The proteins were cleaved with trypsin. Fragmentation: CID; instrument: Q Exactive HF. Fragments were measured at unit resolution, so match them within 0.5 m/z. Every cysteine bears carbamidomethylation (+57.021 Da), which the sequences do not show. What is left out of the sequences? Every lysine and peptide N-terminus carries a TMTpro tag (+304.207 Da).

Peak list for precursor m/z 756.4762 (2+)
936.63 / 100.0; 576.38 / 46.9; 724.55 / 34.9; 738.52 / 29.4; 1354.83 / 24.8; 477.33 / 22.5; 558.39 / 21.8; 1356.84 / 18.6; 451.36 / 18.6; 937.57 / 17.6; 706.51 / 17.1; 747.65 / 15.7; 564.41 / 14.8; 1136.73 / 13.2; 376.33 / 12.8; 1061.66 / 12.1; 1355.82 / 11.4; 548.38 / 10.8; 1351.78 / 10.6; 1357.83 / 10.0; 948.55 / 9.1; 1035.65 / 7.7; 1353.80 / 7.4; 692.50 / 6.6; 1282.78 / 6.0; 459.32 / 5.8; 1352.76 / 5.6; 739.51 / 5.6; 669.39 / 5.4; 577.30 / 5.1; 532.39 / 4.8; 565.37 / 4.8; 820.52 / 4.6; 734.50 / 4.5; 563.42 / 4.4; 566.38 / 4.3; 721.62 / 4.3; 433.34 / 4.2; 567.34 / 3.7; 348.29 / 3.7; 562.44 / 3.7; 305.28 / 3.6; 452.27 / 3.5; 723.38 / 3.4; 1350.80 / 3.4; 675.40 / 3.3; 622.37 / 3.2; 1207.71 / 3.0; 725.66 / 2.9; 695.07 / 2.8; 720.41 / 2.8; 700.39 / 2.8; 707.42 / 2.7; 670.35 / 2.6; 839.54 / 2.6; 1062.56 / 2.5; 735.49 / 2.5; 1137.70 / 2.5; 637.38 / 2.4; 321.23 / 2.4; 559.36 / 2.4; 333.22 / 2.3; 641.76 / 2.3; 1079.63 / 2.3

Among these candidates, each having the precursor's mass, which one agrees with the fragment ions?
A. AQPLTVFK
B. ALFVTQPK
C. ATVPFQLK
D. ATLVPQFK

Option C. b and y ions matched to peaks: 4 for A, 6 for B, 13 for C and 6 for D.

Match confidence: 0.99
Peaks accounted for:
a1 348.29
b1 376.33
y1-18 433.34
y1 451.36
y1 M+1 452.27
b2-18 459.32
b2 477.33
a3 548.38
b3-18 558.39
y2 564.41
y2 M+1 565.37
b3 576.38
b3 M+1 577.30
y3-17 675.40
y3 692.50
parent-18^2 747.65
b5 820.52
y4 839.54
y5 936.63
y5 M+1 937.57
b6 948.55
y6 1035.65
b7 1061.66
b7 M+1 1062.56
y7 1136.73
y7 M+1 1137.70